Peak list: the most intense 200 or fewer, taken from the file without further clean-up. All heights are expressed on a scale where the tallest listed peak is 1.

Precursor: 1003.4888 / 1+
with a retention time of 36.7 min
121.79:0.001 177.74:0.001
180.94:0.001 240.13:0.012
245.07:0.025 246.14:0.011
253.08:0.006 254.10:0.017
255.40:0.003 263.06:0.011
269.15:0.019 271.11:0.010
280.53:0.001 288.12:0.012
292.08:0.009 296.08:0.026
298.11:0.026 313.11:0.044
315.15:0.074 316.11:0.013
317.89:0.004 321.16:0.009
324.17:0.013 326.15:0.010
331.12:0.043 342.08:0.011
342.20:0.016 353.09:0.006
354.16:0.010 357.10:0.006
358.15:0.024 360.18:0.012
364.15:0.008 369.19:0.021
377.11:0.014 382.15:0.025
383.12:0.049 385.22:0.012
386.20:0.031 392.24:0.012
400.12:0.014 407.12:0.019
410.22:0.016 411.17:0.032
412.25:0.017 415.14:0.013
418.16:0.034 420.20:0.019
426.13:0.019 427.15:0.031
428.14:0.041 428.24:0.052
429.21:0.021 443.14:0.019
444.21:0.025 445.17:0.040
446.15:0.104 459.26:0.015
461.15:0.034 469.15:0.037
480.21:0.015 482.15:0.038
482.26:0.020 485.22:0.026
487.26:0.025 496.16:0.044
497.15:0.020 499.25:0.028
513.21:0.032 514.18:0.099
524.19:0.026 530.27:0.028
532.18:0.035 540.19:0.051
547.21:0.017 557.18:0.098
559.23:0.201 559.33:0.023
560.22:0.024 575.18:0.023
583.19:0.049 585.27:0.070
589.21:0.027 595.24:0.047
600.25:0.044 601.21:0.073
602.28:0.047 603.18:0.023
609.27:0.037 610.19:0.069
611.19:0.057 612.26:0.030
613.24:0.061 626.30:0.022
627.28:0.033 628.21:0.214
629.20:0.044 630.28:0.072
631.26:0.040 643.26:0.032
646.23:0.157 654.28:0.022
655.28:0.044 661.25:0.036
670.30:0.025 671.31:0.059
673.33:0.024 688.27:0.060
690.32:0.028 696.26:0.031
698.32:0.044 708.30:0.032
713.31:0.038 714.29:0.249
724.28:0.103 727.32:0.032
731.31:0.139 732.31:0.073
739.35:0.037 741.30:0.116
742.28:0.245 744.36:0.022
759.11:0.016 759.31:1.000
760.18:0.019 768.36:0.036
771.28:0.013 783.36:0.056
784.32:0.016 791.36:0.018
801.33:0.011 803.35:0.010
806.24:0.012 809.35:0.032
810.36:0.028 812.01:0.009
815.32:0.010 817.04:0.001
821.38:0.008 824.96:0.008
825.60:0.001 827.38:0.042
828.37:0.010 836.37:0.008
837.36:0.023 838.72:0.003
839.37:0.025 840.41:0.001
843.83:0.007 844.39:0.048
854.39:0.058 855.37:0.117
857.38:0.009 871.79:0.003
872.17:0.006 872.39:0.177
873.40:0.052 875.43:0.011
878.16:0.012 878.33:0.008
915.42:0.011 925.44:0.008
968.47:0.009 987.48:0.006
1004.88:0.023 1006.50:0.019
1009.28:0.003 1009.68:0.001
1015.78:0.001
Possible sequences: {"AEDESNLLL": "firm"}
Precursor mass error: -5.4 ppm | From protein: Anaphase-promoting complex subunit 4 (ANAPC4, Q9UJX5)
Matched peaks: 759.31 [b_7+], 742.28 [b_7-NH3+], 628.21 [b_6-H2O+], 872.39 [b_8+], 646.23 [b_6+], 731.31 [a_7+], 855.37 [b_8-NH3+], 741.30 [b_7-H2O+], 446.15 [int DESN], 514.18 [b_5-H2O+], 732.31 [a_7+ isotope], 854.39 [b_8-H2O+], 873.40 [b_8+ isotope], 844.39 [a_8+], 629.20 [b_6-NH3+], 313.11 [int ESN-H2O], 331.12 [int ESN], 532.18 [b_5+], 461.15 [int EDES], 427.15 [b_4-H2O+], 444.21 [int ESNL], 559.33 [y_5+], 316.11 [b_3+], 288.12 [a_3+], 915.42 [y_8-NH3+]

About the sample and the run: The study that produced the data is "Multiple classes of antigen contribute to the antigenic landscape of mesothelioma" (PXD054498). Organism(s): Homo sapiens. Pleural effusion cells lysed; HLA class I complexes immunoprecipitated with W6/32 on Protein A resin, eluted with 10% acetic acid, filtered through a 5 kDa cutoff; Evosep One Whisper 20 SPD, timsTOF Pro 2 DDA with iRT peptides. Sample conditions: material: pleural effusion cells; clinical group: epithelioid malignant pleural mesothelioma; extract: HLA class I peptides (W6/32 immunoprecipitation). The experiment did not involve protease digestion of the sample. MS used: Bruker Daltonics timsTOF series.